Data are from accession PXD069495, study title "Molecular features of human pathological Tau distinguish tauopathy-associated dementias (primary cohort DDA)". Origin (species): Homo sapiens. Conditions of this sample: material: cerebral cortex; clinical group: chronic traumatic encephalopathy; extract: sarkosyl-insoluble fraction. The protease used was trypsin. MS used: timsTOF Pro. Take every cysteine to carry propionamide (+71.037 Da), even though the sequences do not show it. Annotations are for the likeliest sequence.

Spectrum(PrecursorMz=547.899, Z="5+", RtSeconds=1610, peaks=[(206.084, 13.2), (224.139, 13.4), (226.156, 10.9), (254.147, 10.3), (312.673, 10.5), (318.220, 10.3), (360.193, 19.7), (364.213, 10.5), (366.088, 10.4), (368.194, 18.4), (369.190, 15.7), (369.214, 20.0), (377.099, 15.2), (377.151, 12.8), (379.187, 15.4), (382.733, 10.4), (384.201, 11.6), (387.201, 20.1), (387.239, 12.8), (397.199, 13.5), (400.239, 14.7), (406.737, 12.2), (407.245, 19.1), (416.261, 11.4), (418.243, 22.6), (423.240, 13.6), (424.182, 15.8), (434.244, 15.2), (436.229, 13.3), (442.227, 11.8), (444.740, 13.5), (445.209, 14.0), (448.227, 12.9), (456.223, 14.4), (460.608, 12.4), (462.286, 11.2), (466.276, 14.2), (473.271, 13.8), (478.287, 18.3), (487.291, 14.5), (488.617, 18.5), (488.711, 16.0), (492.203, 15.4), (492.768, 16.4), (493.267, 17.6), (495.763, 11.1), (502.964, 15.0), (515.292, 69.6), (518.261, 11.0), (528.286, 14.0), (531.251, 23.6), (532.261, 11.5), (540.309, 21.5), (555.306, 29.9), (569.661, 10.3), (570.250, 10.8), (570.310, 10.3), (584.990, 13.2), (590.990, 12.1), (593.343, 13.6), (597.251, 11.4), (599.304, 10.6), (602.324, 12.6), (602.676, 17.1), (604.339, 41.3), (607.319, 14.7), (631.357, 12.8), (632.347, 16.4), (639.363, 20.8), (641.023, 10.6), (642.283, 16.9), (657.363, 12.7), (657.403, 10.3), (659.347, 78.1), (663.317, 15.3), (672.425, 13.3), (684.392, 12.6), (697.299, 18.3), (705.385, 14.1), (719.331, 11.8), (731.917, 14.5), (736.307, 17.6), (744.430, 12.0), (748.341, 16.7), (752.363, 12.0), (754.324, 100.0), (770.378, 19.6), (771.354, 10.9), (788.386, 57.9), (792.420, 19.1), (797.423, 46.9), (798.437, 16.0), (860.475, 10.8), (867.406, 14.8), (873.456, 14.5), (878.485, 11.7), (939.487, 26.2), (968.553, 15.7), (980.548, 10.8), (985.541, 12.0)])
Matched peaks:
y_3	418.243
b_4-H2O	424.182
y_9++	492.768
y_9++ isotope	493.267
y_4	515.292
y_10++	528.286
y_5	602.324
y_12++	607.319
y_6	659.347
b_13++	705.385
y_7-H2O	770.378
y_7-NH3	771.354
y_7	788.386
Top hit: DPTQKPSPHPVKPLSAAPVEGSPDRK - 0.90
Modified residues: none
Theoretical neutral mass: 2734.4402 Da
Matched intensity: 21%
From protein: Rab11 family-interacting protein 5 (RAB11FIP5, Q9BXF6)
Observed mass: 2734.459 Da